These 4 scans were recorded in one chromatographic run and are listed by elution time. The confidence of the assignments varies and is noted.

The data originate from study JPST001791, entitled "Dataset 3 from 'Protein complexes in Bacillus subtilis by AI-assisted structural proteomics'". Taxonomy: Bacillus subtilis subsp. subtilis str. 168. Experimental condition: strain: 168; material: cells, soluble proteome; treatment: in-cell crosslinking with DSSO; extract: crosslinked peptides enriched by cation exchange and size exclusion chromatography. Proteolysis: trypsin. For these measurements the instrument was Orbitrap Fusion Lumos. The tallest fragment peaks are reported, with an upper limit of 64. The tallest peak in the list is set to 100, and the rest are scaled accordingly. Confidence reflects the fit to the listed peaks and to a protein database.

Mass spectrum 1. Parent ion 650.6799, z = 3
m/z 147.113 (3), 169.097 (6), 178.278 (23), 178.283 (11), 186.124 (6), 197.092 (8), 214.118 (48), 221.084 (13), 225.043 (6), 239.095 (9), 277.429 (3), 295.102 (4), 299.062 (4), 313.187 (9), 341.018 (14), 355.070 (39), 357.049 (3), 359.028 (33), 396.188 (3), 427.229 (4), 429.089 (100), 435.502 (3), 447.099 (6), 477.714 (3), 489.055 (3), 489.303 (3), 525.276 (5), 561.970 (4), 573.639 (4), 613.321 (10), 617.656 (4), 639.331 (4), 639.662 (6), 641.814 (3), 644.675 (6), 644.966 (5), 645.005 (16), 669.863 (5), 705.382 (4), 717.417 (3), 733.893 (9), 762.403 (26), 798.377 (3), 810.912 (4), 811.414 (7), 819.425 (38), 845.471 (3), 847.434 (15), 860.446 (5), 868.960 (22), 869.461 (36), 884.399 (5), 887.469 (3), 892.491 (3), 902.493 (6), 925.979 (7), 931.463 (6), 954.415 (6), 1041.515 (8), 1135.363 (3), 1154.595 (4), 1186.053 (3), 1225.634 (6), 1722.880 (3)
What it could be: {"VNVNGGAIALGHPLGC[+71.0371]TGTK": "90%"}
Protein: 3-ketoacyl-CoA thiolase (fadA, O32177)
Peaks accounted for:
m/z 147.113 (3) y1, 169.097 (6) none, 178.278 (23) none, 178.283 (11) none, 186.124 (6) a2, 197.092 (8) b2-NH3, 214.118 (48) b2, 221.084 (13) none, 225.043 (6) none, 239.095 (9) none, 277.429 (3) none, 295.102 (4) none, 299.062 (4) none, 313.187 (9) b3, 341.018 (14) none, 355.070 (39) none, 357.049 (3) none, 359.028 (33) none, 396.188 (3) none, 427.229 (4) b4, 429.089 (100) none, 435.502 (3) none, 447.099 (6) none, 477.714 (3) none, 489.055 (3) none, 489.303 (3) none, 525.276 (5) none, 561.970 (4) none, 573.639 (4) none, 613.321 (10) y12^2+, 617.656 (4) y19^3+, 639.331 (4) none, 639.662 (6) none, 641.814 (3) none, 644.675 (6) parent-H2O^3+, 644.966 (5) none, 645.005 (16) parent-NH3^3+, 669.863 (5) y13^2+, 705.382 (4) y14^2+, 717.417 (3) none, 733.893 (9) y15^2+, 762.403 (26) y16^2+, 798.377 (3) none, 810.912 (4) y17-NH3^2+, 811.414 (7) none, 819.425 (38) y17^2+, 845.471 (3) none, 847.434 (15) y8, 860.446 (5) y18-NH3^2+, 868.960 (22) y18^2+, 869.461 (36) y18^2+ M+1, 884.399 (5) none, 887.469 (3) none, 892.491 (3) b10-NH3, 902.493 (6) none, 925.979 (7) y19^2+, 931.463 (6) none, 954.415 (6) none, 1041.515 (8) y10, 1135.363 (3) none, 1154.595 (4) y11, 1186.053 (3) none, 1225.634 (6) y12, 1722.880 (3) none

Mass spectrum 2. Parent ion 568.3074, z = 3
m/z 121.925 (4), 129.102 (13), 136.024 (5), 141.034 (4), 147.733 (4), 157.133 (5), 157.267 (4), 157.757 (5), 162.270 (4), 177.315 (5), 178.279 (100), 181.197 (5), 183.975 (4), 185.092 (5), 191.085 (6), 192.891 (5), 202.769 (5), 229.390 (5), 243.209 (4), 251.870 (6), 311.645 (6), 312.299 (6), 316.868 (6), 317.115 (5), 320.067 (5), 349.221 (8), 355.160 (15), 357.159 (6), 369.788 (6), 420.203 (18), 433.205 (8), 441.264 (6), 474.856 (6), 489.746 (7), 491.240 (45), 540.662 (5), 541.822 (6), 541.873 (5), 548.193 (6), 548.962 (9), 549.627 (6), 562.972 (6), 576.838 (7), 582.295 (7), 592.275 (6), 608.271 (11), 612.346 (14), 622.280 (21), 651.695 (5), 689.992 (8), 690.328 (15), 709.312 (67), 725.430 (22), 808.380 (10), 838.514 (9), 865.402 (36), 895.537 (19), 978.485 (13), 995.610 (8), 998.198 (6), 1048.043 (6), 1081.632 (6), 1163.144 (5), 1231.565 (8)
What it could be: {"GKLGANAILGVSMAC[+71.0371]AR": "90%"}
Protein: Enolase (eno, P37869)
Peaks accounted for:
m/z 121.925 (4) none, 129.102 (13) none, 136.024 (5) none, 141.034 (4) none, 147.733 (4) none, 157.133 (5) none, 157.267 (4) none, 157.757 (5) none, 162.270 (4) none, 177.315 (5) none, 178.279 (100) none, 181.197 (5) none, 183.975 (4) none, 185.092 (5) none, 191.085 (6) none, 192.891 (5) none, 202.769 (5) none, 229.390 (5) none, 243.209 (4) none, 251.870 (6) none, 311.645 (6) y5^2+, 312.299 (6) none, 316.868 (6) none, 317.115 (5) none, 320.067 (5) none, 349.221 (8) none, 355.160 (15) y6^2+, 357.159 (6) none, 369.788 (6) none, 420.203 (18) y3, 433.205 (8) y8^2+, 441.264 (6) none, 474.856 (6) none, 489.746 (7) y9^2+, 491.240 (45) y4, 540.662 (5) none, 541.822 (6) none, 541.873 (5) none, 548.193 (6) none, 548.962 (9) none, 549.627 (6) none, 562.972 (6) none, 576.838 (7) none, 582.295 (7) none, 592.275 (6) none, 608.271 (11) none, 612.346 (14) b7, 622.280 (21) y5, 651.695 (5) none, 689.992 (8) none, 690.328 (15) none, 709.312 (67) y6, 725.430 (22) b8, 808.380 (10) y7, 838.514 (9) b9, 865.402 (36) y8, 895.537 (19) b10, 978.485 (13) y9, 995.610 (8) none, 998.198 (6) none, 1048.043 (6) none, 1081.632 (6) b12, 1163.144 (5) none, 1231.565 (8) none

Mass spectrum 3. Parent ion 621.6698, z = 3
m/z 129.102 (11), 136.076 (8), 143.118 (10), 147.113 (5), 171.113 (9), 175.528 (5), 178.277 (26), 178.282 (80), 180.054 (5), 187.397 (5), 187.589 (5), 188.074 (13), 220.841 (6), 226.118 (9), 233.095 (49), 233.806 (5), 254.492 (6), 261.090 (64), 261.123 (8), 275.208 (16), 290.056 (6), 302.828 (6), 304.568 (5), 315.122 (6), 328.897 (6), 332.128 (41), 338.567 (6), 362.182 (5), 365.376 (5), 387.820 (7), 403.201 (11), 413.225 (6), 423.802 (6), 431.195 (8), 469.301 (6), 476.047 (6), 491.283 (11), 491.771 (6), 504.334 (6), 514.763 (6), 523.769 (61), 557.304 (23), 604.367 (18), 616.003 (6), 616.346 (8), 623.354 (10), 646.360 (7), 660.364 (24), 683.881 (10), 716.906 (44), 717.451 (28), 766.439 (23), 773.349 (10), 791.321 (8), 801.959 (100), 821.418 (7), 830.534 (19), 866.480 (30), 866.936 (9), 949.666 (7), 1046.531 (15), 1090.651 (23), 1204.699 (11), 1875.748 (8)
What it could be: {"MEAVLDNPYILITDKK": "99%"}
Bond coverage: 13 of 15
Peaks accounted for:
m/z 129.102 (11) y1-H2O, 136.076 (8) Imm-Y, 143.118 (10) int(AV-CO), 147.113 (5) y1, 171.113 (9) int(AV), 175.528 (5) none, 178.277 (26) none, 178.282 (80) none, 180.054 (5) none, 187.397 (5) none, 187.589 (5) none, 188.074 (13) none, 220.841 (6) none, 226.118 (9) none, 233.095 (49) a2, 233.806 (5) none, 254.492 (6) none, 261.090 (64) b2, 261.123 (8) int(PY), 275.208 (16) y2, 290.056 (6) none, 302.828 (6) none, 304.568 (5) none, 315.122 (6) none, 328.897 (6) none, 332.128 (41) b3, 338.567 (6) none, 362.182 (5) none, 365.376 (5) none, 387.820 (7) none, 403.201 (11) a4, 413.225 (6) none, 423.802 (6) none, 431.195 (8) b4, 469.301 (6) none, 476.047 (6) none, 491.283 (11) y4, 491.771 (6) none, 504.334 (6) none, 514.763 (6) none, 523.769 (61) none, 557.304 (23) none, 604.367 (18) y5, 616.003 (6) none, 616.346 (8) none, 623.354 (10) none, 646.360 (7) none, 660.364 (24) y11^2+, 683.881 (10) none, 716.906 (44) y12^2+, 717.451 (28) y6, 766.439 (23) y13^2+, 773.349 (10) b7, 791.321 (8) none, 801.959 (100) y14^2+, 821.418 (7) none, 830.534 (19) y7, 866.480 (30) y15^2+, 866.936 (9) none, 949.666 (7) none, 1046.531 (15) none, 1090.651 (23) y9, 1204.699 (11) y10, 1875.748 (8) none

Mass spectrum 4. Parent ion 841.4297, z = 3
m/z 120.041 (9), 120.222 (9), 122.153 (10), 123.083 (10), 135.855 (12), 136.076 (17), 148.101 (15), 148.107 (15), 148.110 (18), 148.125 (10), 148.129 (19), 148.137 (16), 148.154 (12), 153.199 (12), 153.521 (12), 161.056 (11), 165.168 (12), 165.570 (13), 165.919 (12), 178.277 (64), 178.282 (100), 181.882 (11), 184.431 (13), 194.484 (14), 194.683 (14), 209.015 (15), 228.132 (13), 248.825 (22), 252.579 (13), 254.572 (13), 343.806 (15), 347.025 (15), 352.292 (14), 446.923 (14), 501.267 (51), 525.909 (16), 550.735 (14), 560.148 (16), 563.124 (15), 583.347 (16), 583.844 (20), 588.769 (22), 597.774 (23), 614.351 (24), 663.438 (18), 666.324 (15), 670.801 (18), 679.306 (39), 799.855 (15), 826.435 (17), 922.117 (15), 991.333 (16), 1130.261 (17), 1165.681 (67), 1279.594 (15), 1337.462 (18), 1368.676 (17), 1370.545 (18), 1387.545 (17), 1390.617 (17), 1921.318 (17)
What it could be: {"GAHSAEIDPSTQYPIIDLLPEQK": "60%"}
Peaks accounted for:
m/z 120.041 (9) none, 120.222 (9) none, 122.153 (10) none, 123.083 (10) none, 135.855 (12) none, 136.076 (17) Imm-Y, 148.101 (15) none, 148.107 (15) none, 148.110 (18) none, 148.125 (10) none, 148.129 (19) none, 148.137 (16) none, 148.154 (12) none, 153.199 (12) none, 153.521 (12) none, 161.056 (11) none, 165.168 (12) none, 165.570 (13) none, 165.919 (12) none, 178.277 (64) none, 178.282 (100) none, 181.882 (11) none, 184.431 (13) none, 194.484 (14) none, 194.683 (14) none, 209.015 (15) none, 228.132 (13) none, 248.825 (22) none, 252.579 (13) none, 254.572 (13) none, 343.806 (15) none, 347.025 (15) none, 352.292 (14) none, 446.923 (14) none, 501.267 (51) y4, 525.909 (16) none, 550.735 (14) none, 560.148 (16) none, 563.124 (15) none, 583.347 (16) y10^2+, 583.844 (20) y10^2+ M+1, 588.769 (22) b12-H2O^2+, 597.774 (23) b12^2+, 614.351 (24) y5, 663.438 (18) none, 666.324 (15) b7, 670.801 (18) none, 679.306 (39) b13^2+, 799.855 (15) none, 826.435 (17) none, 922.117 (15) none, 991.333 (16) none, 1130.261 (17) none, 1165.681 (67) y10, 1279.594 (15) none, 1337.462 (18) none, 1368.676 (17) none, 1370.545 (18) none, 1387.545 (17) none, 1390.617 (17) none, 1921.318 (17) none